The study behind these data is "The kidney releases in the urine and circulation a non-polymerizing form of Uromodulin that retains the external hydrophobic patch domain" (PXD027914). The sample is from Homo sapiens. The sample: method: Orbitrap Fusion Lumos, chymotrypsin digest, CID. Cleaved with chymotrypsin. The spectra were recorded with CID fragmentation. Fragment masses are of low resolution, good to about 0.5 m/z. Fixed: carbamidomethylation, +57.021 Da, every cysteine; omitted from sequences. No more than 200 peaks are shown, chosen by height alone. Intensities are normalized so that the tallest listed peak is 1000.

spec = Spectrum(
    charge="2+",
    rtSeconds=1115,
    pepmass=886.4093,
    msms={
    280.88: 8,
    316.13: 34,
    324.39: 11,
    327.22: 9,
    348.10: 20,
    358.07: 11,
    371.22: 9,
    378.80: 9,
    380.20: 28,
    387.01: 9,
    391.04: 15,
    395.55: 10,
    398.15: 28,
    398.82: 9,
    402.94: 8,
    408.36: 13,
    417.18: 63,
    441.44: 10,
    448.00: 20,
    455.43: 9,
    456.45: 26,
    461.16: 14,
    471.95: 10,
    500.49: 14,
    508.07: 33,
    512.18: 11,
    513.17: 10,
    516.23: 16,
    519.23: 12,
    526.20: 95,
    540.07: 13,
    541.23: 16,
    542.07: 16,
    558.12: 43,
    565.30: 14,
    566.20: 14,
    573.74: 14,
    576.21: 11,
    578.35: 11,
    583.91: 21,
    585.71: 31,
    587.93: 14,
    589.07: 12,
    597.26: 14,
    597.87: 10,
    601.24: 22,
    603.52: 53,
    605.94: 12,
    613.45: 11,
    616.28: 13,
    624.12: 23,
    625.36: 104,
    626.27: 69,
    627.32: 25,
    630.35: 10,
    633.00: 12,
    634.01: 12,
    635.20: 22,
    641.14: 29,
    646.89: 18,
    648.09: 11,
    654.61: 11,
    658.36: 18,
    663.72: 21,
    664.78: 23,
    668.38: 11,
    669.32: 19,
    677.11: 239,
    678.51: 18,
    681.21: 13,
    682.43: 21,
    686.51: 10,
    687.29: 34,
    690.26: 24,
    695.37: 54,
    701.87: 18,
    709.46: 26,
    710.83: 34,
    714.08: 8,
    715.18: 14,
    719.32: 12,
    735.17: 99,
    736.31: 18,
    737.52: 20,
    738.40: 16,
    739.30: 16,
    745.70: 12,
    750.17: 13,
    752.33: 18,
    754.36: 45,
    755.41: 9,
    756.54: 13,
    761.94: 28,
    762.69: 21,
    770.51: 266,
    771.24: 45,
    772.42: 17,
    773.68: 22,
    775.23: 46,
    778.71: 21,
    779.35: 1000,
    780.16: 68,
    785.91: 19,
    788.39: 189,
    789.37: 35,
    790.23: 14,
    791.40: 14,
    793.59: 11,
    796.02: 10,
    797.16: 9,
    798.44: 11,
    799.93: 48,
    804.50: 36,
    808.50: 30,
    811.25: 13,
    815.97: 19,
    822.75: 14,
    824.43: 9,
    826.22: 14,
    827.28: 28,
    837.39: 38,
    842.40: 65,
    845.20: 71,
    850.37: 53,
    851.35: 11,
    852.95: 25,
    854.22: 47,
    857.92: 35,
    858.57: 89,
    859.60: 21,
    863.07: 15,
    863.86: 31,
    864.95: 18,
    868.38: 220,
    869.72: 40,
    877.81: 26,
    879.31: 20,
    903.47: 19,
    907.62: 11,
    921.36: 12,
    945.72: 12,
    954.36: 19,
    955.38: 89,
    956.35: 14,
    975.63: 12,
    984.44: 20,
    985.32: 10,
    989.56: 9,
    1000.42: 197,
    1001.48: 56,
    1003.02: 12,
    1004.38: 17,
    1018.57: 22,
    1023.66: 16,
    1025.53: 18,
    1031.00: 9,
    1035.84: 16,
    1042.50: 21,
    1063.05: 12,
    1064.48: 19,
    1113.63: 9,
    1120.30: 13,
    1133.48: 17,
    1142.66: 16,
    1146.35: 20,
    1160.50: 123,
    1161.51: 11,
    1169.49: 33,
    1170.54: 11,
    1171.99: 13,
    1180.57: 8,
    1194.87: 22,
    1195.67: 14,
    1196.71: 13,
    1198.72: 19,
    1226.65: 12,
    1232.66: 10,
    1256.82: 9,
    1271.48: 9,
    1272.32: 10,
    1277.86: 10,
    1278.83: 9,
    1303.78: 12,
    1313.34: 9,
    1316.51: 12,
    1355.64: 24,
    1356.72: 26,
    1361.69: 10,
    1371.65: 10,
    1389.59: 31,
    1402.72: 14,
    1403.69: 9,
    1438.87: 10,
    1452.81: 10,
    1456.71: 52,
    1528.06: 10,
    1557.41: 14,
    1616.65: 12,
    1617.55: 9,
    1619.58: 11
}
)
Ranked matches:
1) TLPATQCPDGKSVTCH, 99%
Chemical formula: C72H118N22O26S2 | Monoisotopic mass: 1770.8029 Da | Intensity explained: 35% | Backbone bonds with an ion: 8 of 15 | Termini: one end was not made by the enzyme | Residues the ladder does not order: T1-L2, P3-A4, T5-Q6, P8-D9, G10-K11, S12-V13, C15-H16
Interpreted peaks:
m/z 316.13: y2
m/z 417.18: y3
m/z 695.37: y12++
m/z 754.36: b7-H2O
m/z 770.51: y14-H2O++ or y7-H2O
m/z 779.35: y14++
m/z 788.39: y7
m/z 789.37: y7 13C
m/z 1000.42: y9
m/z 1001.48: y9 13C
m/z 1160.50: y10
m/z 1161.51: y10 13C
m/z 1169.49: b11
m/z 1170.54: b11 13C
m/z 1355.64: b13
m/z 1356.72: b13 13C
m/z 1389.59: y12
m/z 1456.71: b14